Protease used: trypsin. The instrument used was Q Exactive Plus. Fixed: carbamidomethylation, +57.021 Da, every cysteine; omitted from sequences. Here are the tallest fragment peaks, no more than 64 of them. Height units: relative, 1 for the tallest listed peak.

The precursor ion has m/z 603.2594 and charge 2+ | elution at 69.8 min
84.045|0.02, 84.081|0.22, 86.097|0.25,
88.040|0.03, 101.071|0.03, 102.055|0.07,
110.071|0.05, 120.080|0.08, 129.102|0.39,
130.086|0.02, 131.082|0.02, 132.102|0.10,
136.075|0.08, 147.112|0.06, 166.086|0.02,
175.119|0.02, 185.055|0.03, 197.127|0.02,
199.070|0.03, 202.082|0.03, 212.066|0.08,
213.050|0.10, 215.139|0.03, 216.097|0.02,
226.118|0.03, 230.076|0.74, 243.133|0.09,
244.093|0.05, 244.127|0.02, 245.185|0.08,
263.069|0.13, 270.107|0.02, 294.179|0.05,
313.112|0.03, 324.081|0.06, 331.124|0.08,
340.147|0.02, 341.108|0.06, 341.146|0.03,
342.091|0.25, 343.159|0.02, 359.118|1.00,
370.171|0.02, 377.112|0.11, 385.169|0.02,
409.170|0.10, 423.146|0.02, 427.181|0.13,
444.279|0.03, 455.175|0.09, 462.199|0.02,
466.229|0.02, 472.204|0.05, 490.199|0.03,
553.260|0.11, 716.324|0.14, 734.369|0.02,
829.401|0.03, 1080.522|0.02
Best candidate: M(+15.99)DNIYSGDKF (prob. 95%)
Molecular formula: C52H76N12O19S
Mass error: -2.3 ppm
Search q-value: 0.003
Observed mass: 1204.504 Da
What each peak is:
84.045|0.02 [?], 84.081|0.22 [Imm-K-17], 86.097|0.25 [Imm-L/I],
88.040|0.03 [Imm-D], 101.071|0.03 [?], 102.055|0.07 [?],
110.071|0.05 [?], 120.080|0.08 [Imm-F], 129.102|0.39 [?],
130.086|0.02 [?], 131.082|0.02 [?], 132.102|0.10 [?],
136.075|0.08 [Imm-Y], 147.112|0.06 [?], 166.086|0.02 [y1],
175.119|0.02 [?], 185.055|0.03 [?], 197.127|0.02 [?],
199.070|0.03 [b2-64], 202.082|0.03 [?], 212.066|0.08 [?],
213.050|0.10 [?], 215.139|0.03 [?], 216.097|0.02 [?],
226.118|0.03 [?], 230.076|0.74 [?], 243.133|0.09 [?],
244.093|0.05 [?], 244.127|0.02 [?], 245.185|0.08 [?],
263.069|0.13 [b2], 270.107|0.02 [?], 294.179|0.05 [y2],
313.112|0.03 [b3-64], 324.081|0.06 [?], 331.124|0.08 [?],
340.147|0.02 [?], 341.108|0.06 [?], 341.146|0.03 [?],
342.091|0.25 [?], 343.159|0.02 [?], 359.118|1.00 [?],
370.171|0.02 [?], 377.112|0.11 [b3], 385.169|0.02 [?],
409.170|0.10 [?], 423.146|0.02 [?], 427.181|0.13 [?],
444.279|0.03 [?], 455.175|0.09 [?], 462.199|0.02 [a4],
466.229|0.02 [y4], 472.204|0.05 [?], 490.199|0.03 [b4],
553.260|0.11 [y5], 716.324|0.14 [y6], 734.369|0.02 [?],
829.401|0.03 [y7], 1080.522|0.02 [?]